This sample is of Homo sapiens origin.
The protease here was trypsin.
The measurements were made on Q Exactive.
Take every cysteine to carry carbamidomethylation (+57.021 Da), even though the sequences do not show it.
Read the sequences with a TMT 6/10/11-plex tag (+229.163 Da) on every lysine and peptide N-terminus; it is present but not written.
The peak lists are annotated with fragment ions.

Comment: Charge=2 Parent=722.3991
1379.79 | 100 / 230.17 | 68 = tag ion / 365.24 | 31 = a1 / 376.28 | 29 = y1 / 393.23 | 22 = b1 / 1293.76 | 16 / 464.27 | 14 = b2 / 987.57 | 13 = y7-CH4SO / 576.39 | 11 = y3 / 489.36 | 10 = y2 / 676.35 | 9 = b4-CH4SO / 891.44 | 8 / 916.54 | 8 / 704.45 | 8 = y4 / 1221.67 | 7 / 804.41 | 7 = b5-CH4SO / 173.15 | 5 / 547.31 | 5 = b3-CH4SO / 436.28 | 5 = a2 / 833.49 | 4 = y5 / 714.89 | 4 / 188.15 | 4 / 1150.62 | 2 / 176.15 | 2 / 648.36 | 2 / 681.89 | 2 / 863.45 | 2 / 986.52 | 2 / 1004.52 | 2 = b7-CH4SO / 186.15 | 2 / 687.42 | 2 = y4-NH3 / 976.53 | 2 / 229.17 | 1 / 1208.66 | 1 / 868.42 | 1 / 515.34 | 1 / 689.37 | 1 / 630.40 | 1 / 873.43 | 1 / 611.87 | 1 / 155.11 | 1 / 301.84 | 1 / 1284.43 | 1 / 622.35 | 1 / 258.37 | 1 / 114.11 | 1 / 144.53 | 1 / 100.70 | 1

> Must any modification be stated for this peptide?
Yes; oxidation on M3.

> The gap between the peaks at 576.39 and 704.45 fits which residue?
Observed difference: 128.06. Matching residue: glutamine (Q). Residue mass: 128.06.

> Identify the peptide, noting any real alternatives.
YAM(+15.99)EQSIK
Confidence in the match: confident, 99%
Other candidates: nothing close

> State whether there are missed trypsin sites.
No missed sites.

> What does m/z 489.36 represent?
You are looking at y2 at m/z 489.36, which corresponds to the last 2 residues (IK), charge 1+.